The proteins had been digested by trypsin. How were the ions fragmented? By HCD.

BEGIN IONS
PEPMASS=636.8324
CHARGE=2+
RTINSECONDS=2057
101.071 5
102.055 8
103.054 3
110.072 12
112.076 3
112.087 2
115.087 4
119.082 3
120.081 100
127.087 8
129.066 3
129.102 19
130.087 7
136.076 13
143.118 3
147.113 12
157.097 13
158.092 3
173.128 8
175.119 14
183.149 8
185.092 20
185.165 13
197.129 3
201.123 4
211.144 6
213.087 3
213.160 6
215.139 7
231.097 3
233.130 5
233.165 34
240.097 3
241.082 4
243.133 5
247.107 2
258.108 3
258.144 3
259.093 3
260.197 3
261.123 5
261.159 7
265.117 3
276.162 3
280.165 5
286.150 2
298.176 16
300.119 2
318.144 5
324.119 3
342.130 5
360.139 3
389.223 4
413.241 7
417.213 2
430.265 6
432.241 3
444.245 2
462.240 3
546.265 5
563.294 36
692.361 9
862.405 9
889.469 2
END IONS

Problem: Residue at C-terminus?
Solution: R = arginine.

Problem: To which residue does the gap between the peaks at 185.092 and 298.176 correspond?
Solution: Delta = 113.084; match: leucine or isoleucine (L/I) (residue mass 113.084).

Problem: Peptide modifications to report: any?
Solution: No reportable modification.

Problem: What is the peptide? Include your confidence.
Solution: {"SPLLPSDPYQR": "99%"}

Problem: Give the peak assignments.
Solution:
m/z 175.119: y1
m/z 563.294: y4
m/z 862.405: y7
m/z 185.092: b2
m/z 298.176: b3
m/z 158.092: y1-NH3
m/z 286.150: y2-NH3
m/z 546.265: y4-NH3
m/z 280.165: b3-H2O
m/z 692.361: b7-H2O
m/z 157.097: a2
m/z 300.119: internal-PSD
m/z 101.071: imm(Q)
m/z 112.087: imm(R-NH3)
m/z 136.076: imm(Y)

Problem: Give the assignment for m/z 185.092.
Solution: That's b2 at m/z 185.092, in other words the first 2 residues (SP), charge 1+.

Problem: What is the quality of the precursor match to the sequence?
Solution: Calculated m/z 636.8328 implies an error of -0.6 ppm.

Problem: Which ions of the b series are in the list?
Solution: b2 and b3.

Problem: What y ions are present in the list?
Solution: y1, y4 and y7.